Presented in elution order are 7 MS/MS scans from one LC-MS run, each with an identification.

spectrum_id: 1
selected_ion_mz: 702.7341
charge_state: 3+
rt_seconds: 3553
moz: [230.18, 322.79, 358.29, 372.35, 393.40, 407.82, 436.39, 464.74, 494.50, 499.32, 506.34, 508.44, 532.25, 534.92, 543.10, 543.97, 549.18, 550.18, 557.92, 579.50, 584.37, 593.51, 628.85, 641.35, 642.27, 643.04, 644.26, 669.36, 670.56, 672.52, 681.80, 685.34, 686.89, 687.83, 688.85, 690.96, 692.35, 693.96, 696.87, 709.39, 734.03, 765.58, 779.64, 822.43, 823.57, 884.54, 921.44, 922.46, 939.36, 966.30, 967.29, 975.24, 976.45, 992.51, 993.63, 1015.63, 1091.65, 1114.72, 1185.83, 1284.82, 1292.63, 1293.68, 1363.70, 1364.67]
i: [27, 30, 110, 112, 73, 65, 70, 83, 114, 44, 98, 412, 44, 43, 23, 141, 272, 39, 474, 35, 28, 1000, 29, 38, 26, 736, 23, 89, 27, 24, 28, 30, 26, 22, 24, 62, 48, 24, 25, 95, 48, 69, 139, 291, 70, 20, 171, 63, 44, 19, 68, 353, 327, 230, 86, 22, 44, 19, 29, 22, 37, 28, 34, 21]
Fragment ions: 709.39 y5, 822.43 y6 +L, 921.44 y7 +V, 992.51 y8 +A, 1091.65 y9 +V, 1292.63 y12 +GGS, 1363.70 y13 +A, 322.79 b2++ +(tmt)-K(tmt)G, 372.35 b3++ +V, 407.82 b4++ +A, 436.39 b5++ +G, 464.74 b6++ +G, 1015.63 b7 +S, 508.44 b7++, 1114.72 b8 +V, 557.92 b8++, 1185.83 b9 +A, 593.51 b9++, 1284.82 b10 +V, 643.04 b10++, 779.64 b12++ +LC(cam), 532.25 y4-NH3, 692.35 y5-NH3, 584.37 b9-H2O++, 549.18 y4 or b8-H2O++, 823.57 y6 isotope, 922.46 y7 isotope, 993.63 y8 isotope, 1293.68 y12 isotope, 1364.67 y13 isotope
Best hit: (tmt)-K(tmt)GVAGGSVAVLC(cam)PYNR
Assignment confidence: 99%
Backbone bonds with an ion: 11 of 15
Source protein: Polymeric immunoglobulin receptor (PIGR, P01833)
Species: Homo sapiens
Precursor neutral mass: 2105.180 Da
Termini: one end was not made by the enzyme
Order not shown by the fragments: K1-G2, P13-R16

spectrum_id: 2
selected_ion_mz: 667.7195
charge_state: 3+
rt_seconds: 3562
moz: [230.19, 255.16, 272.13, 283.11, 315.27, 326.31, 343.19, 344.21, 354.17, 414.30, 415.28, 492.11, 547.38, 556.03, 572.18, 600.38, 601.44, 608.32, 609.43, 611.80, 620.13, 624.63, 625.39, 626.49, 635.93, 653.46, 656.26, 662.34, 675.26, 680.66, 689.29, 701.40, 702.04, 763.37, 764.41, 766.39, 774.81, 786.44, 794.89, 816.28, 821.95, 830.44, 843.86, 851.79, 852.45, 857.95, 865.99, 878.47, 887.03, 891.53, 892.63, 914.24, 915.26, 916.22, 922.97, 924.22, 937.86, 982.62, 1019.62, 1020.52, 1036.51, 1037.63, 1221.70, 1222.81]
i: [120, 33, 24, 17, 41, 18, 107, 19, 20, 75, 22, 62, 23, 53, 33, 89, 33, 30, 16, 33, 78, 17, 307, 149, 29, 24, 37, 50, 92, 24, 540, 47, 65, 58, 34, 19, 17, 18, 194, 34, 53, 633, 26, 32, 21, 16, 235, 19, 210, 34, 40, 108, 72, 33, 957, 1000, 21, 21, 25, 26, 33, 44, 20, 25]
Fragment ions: 272.13 y2 +PR, 343.19 y3 +A, 625.39 y6 +PGQ, 982.62 y7 +K(tmt), 556.03 y8++ +Q, 701.40 y10++ +YQ, 794.89 y11++ +W, 414.30 b2 +(tmt)-LA, 600.38 b3 +W, 763.37 b4 +Y, 891.53 b5 +Q, 1019.62 b6 +Q, 689.29 b7++ +K(tmt), 865.99 b11++, 914.24 b12++ +P, 255.16 y2-NH3, 608.32 y6-NH3, 1221.70 y9-NH3, 315.27 a1, 830.44 y12++ or b10++, 415.28 b2 isotope, 601.44 b3 isotope, 626.49 y6 isotope, 764.41 b4 isotope
Best hit: (tmt)-LAWYQQK(tmt)PGQAPR
Assignment confidence: 99%
Backbone bonds with an ion: 9 of 12
Precursor neutral mass: 2000.137 Da
Termini: one end was not made by the enzyme
Order not shown by the fragments: L1-A2, P8-Q10

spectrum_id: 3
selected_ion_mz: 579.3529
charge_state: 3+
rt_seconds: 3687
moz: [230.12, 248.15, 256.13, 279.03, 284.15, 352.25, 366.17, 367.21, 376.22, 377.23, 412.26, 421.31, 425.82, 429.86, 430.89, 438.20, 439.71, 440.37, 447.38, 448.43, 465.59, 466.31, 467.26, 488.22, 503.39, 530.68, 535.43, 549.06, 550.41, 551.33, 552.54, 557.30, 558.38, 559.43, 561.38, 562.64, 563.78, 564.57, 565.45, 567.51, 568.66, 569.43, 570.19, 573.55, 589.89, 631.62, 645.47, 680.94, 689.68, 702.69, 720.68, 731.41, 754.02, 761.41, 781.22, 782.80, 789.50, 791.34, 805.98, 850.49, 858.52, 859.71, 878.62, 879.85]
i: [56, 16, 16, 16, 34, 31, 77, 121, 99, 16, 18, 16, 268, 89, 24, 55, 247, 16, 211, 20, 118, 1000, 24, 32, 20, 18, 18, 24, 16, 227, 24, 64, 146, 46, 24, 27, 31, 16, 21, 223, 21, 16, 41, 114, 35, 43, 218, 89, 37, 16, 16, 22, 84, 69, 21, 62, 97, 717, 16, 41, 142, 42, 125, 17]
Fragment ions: 376.22 y1 +K(tmt), 447.38 y2 +A, 761.41 y4 +WQ, 858.52 y5 +P, 429.86 y5++, 503.39 y6++ +F, 731.41 b3 +(tmt)-K(tmt)GS, 878.62 b4 +F, 439.71 b4++, 645.47 b7++ +PWQ, 680.94 b8++ +A, 558.38 y3-NH3, 573.55 precursor-H2O+++, 377.23 y1 isotope, 448.43 y2 isotope, 859.71 y5 isotope
Best hit: (tmt)-K(tmt)GSFPWQAK(tmt)
Assignment confidence: 98%
Backbone bonds with an ion: 5 of 8
Precursor neutral mass: 1735.037 Da
Termini: one end was not made by the enzyme
Order not shown by the fragments: K1-S3, W6-Q7

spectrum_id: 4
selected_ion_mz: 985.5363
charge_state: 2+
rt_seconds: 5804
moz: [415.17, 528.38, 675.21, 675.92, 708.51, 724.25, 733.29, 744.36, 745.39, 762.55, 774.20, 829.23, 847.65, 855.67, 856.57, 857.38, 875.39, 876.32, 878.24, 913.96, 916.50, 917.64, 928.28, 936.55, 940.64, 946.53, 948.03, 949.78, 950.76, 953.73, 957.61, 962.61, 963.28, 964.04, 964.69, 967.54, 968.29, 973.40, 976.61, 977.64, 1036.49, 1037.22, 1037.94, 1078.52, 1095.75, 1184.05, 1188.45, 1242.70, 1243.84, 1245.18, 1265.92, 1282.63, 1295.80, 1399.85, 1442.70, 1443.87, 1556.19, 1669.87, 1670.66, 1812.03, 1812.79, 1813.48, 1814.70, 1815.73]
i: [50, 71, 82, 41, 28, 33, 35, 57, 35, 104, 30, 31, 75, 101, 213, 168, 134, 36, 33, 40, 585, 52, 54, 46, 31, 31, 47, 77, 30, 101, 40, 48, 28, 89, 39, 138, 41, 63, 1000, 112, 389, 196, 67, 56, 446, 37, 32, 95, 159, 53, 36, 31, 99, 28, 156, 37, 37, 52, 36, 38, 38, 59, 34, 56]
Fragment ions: 1095.75 y9, 1295.80 y11 +SI, 1442.70 y12 +F, 1669.87 y14 +NI, 528.38 b3 +(tmt)-ANI, 675.21 b4 +F, 762.55 b5 +S, 875.39 b6 +I, 1282.63 b9 +PYF, 1078.52 y9-NH3, 744.36 b5-H2O, 847.65 a6, 976.61 precursor-H2O++, 876.32 b6 isotope, 1443.87 y12 isotope
Best hit: (tmt)-ANIFSIPYFQQTGVR
Assignment confidence: 99%
Backbone bonds with an ion: 6 of 14
Source protein: Phosphoglucomutase-1 (PGM1, P36871)
Species: Homo sapiens
Precursor neutral mass: 1969.058 Da
Termini: one end was not made by the enzyme
Order not shown by the fragments: N2-I3, P7-F9, Q10-R15

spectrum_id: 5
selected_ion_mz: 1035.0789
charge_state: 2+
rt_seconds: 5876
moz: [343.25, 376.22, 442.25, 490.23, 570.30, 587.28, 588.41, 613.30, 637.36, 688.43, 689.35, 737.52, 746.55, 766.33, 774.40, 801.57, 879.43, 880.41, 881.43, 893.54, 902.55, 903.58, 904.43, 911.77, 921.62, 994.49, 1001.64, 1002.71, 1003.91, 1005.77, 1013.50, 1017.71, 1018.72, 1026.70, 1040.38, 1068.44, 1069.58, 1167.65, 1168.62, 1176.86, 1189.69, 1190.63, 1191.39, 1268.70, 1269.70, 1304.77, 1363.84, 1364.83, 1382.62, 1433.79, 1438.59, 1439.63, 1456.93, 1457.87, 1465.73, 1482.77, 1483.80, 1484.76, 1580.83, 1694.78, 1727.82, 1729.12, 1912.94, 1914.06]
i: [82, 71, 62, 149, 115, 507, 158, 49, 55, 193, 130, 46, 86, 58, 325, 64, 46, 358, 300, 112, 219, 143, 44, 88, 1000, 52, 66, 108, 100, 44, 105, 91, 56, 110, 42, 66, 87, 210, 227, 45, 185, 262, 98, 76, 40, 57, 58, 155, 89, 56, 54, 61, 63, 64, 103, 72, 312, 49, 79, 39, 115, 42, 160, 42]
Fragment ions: 376.22 y1 +K(tmt), 587.28 y3 +PN, 688.43 y4 +T, 801.57 y5 +L, 902.55 y6 +T, 1001.64 y7 +V, 1189.69 y9 +GM, 1304.77 y10 +D, 343.25 b1 +(tmt)-I, 637.36 b3 +FF, 880.41 b5 +QD, 1068.44 b7 +GM, 1167.65 b8 +V, 1268.70 b9 +T, 1482.77 b11 +LT, 570.30 y3-NH3, 1363.84 b10-H2O, 1364.83 b10-NH3, 1465.73 b11-NH3, 737.52 a4, 490.23 y2 or b2, 588.41 y3 isotope, 903.58 y6 isotope, 1269.70 b9 isotope
Best hit: (tmt)-IFFQDGMVTLTPNK(tmt)
Assignment confidence: 99%
Backbone bonds with an ion: 10 of 13
Source protein: IgGFc-binding protein (FCGBP, Q9Y6R7)
Species: Homo sapiens
Precursor neutral mass: 2068.143 Da
Termini: one end was not made by the enzyme
Order not shown by the fragments: G6-M7, P12-N13

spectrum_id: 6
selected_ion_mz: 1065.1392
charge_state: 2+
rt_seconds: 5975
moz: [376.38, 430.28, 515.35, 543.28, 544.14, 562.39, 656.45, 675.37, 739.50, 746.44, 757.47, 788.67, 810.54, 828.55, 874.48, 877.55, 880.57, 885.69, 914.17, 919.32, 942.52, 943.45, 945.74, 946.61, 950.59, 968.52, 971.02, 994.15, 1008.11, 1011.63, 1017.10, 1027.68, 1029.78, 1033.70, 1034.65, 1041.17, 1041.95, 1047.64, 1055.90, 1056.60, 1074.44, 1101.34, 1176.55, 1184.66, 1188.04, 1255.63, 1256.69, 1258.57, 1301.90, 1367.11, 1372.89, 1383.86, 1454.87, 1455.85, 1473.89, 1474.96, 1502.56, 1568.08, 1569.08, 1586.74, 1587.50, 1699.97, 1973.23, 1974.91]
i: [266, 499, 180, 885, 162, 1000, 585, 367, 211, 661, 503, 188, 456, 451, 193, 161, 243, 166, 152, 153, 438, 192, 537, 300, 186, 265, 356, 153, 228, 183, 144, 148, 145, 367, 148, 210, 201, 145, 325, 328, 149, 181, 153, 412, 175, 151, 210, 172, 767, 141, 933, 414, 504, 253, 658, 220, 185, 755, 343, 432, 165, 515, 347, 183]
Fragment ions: 376.38 y1 +K(tmt), 562.39 y2 +W, 675.37 y3 +L, 746.44 y4 +A, 874.48 y5 +Q, 945.74 y6 +A, 1074.44 y7 +E, 1301.90 y9 +NL, 1372.89 y10 +A, 1473.89 y11 +T, 1586.74 y12 +L, 1699.97 y13 +I, 430.28 b2 +(tmt)-TV, 543.28 b3 +I, 656.45 b4 +L, 757.47 b5 +T, 828.55 b6 +A, 942.52 b7 +N, 1184.66 b9 +LE, 1255.63 b10 +A, 1383.86 b11 +Q, 1454.87 b12 +A, 1568.08 b13 +L, 739.50 b5-H2O, 810.54 b6-H2O, 515.35 a3, 1027.68 a8, 544.14 b3 isotope, 943.45 b7 isotope, 946.61 y6 isotope, 1455.85 b12 isotope, 1474.96 y11 isotope, 1569.08 b13 isotope
Best hit: (tmt)-TVILTANLEAQALWK(tmt)
Assignment confidence: 99%
Backbone bonds with an ion: 13 of 14
Source protein: Galectin-3-binding protein (LGALS3BP, Q08380)
Species: Homo sapiens
Precursor neutral mass: 2128.264 Da
Termini: one end was not made by the enzyme
Order not shown by the fragments: T1-V2

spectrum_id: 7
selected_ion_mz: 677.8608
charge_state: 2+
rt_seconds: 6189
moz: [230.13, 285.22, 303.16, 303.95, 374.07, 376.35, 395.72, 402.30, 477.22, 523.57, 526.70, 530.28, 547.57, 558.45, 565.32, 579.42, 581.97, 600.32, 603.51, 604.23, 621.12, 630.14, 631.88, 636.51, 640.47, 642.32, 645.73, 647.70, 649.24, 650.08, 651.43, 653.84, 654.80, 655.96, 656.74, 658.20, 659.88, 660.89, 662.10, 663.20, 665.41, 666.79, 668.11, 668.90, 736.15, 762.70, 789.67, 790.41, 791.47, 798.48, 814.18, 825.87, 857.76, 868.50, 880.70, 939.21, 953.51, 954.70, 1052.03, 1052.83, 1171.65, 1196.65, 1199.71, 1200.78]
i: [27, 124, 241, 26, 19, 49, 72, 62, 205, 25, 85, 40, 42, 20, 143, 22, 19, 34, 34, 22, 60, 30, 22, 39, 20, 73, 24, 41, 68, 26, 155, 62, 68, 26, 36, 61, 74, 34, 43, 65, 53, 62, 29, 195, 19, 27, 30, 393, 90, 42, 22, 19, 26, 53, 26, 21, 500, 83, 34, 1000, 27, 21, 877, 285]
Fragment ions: 303.16 y2 +FH, 402.30 y3 +V, 565.32 y4 +Y, 530.28 b2 +(tmt)-WN, 790.41 b4 +FI, 953.51 b5 +Y, 1199.71 b7 +VF, 285.22 y2-H2O, 1171.65 a7, 668.90 precursor-H2O++, 791.47 b4 isotope, 954.70 b5 isotope, 1200.78 b7 isotope
Best hit: (tmt)-WNFIYVFH
Assignment confidence: 99%
Backbone bonds with an ion: 5 of 7
Source protein: Transmembrane glycoprotein NMB (GPNMB, Q14956)
Species: Homo sapiens
Precursor neutral mass: 1353.707 Da
Termini: one end was not made by the enzyme
Order not shown by the fragments: W1-N2, F3-I4

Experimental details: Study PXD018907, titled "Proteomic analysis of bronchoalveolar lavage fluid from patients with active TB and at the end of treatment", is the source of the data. Species of origin: Homo sapiens. Experimental condition: material: bronchoalveolar lavage fluid supernatant; mixed groups: active TB pretreatment and end of treatment in one TMT set; extract: albumin and IgG depleted, C18 StageTip fractionated peptides; fraction: fraction 9. Proteins were digested with trypsin. Which instrument and fragmentation? Orbitrap Fusion Lumos and CID. The fragment scans are low resolution (about ±0.5 m/z).